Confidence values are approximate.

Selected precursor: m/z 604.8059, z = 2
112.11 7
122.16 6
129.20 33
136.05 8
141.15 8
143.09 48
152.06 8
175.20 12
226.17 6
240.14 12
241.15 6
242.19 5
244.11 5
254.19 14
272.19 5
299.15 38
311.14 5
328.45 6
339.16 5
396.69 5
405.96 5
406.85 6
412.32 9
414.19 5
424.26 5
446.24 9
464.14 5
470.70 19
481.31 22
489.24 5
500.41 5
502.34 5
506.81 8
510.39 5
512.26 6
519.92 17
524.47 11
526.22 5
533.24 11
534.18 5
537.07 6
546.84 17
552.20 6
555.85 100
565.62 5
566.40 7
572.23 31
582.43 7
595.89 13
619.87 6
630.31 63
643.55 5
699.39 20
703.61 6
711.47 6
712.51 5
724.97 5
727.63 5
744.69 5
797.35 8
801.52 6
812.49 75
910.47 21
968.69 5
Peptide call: GQILS[Phospho]DIQVR
Probability correct: 98%
Other possibilities: none
Modified residues: phosphorylation on S5 | Calculated mass: 1207.5962 Da | Explained intensity: 46% | Neutral mass: 1207.597 Da
Explained peaks: 555.85 [parent-H3PO4^2+] | 812.49 [y7-H3PO4] | 630.31 [y5] | 299.15 [b3] | 481.31 [b5-H3PO4] | 910.47 [y7] | 699.39 [y6-H3PO4] | 595.89 [parent-H2O^2+] | 175.20 [y1] | 412.32 [b4] | 797.35 [y6] | 512.26 [y8^2+]

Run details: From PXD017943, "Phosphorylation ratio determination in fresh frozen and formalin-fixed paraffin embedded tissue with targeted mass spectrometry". The material is from Homo sapiens. Sample details: material: formalin-fixed paraffin-embedded brain tissue; clinical group: glioblastoma multiforme. What were the spectra measured on? Orbitrap Fusion Lumos. Fragment m/z values are accurate only to about 0.5.